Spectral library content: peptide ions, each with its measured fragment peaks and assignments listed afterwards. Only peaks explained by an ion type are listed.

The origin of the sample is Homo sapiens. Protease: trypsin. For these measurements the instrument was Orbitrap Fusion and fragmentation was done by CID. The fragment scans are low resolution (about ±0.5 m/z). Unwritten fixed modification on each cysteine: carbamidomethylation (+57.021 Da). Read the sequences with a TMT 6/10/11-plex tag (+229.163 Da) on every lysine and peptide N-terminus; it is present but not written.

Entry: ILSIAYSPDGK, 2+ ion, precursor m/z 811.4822
mz=1279.72 int=40 [y10], mz=1246.72 int=3 [b10], mz=1190.85 int=8 [b9 13C], mz=1189.73 int=87 [b9], mz=1167.75 int=3 [y9 13C], mz=1166.75 int=35 [y9], mz=1079.54 int=15 [y8], mz=977.64 int=46 [b7], mz=967.61 int=5 [y7 13C], mz=966.50 int=64 [y7]
mz=959.56 int=7 [b7-H2O], mz=896.41 int=3 [y6 13C], mz=895.45 int=51 [y6], mz=890.52 int=49 [b6], mz=802.50 int=20 [parent-H2O 2+], mz=733.54 int=4 [y5 13C], mz=732.44 int=51 [y5], mz=727.51 int=65 [b5], mz=656.34 int=38 [b4], mz=646.40 int=4 [y4 13C]
mz=645.39 int=47 [y4], mz=638.41 int=24 [b4-H2O], mz=543.24 int=27 [b3], mz=525.32 int=10 [b3-H2O], mz=456.41 int=22 [b2], mz=434.22 int=7 [y2 13C], mz=433.22 int=100 [y2], mz=376.32 int=5 [y1], mz=343.26 int=23 [b1], mz=315.26 int=10 [a1]
Chance of being right: 0.99